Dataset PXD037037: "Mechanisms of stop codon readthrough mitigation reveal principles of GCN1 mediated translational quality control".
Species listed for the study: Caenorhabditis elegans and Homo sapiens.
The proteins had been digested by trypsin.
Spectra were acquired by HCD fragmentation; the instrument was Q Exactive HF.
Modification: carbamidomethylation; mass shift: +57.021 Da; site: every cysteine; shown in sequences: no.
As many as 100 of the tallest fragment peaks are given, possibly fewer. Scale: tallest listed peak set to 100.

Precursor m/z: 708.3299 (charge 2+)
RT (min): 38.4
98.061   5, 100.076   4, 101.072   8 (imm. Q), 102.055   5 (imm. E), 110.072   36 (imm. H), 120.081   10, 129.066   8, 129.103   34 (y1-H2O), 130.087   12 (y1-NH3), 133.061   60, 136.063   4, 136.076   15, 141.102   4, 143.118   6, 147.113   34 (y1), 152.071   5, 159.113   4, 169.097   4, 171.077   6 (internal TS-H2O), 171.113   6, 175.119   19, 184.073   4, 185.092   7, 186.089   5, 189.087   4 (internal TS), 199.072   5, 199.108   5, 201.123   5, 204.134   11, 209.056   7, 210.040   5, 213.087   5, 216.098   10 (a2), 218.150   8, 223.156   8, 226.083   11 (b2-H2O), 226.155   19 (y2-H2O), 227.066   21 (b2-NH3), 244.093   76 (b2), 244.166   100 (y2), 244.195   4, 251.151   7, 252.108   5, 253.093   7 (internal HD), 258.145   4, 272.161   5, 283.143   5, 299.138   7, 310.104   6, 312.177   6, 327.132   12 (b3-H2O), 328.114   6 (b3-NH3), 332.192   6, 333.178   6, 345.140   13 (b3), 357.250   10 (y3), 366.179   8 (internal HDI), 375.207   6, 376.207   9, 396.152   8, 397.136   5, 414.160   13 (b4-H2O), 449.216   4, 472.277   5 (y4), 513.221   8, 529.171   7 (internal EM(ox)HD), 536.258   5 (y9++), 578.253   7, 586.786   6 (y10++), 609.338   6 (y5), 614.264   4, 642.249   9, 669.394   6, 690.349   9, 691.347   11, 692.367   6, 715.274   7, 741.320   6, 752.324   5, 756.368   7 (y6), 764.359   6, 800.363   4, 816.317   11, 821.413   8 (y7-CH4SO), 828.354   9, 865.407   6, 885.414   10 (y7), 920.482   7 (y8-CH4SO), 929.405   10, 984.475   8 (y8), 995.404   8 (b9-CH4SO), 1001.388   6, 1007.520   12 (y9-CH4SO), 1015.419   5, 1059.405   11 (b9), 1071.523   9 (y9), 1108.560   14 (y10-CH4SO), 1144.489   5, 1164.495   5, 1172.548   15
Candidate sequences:
1. DQTSVEM(ox)HDIPK [very high]
Elemental formula: C58H94N16O23S; Monoisotopic mass: 1414.6398 Da; Error: +3.8 ppm; Matched intensity: 54%; From protein: Amiloride-sensitive sodium channel (del-6, Q8MPW0); Protein's organism: Caenorhabditis elegans; Residues whose order the peaks leave open: D1-Q2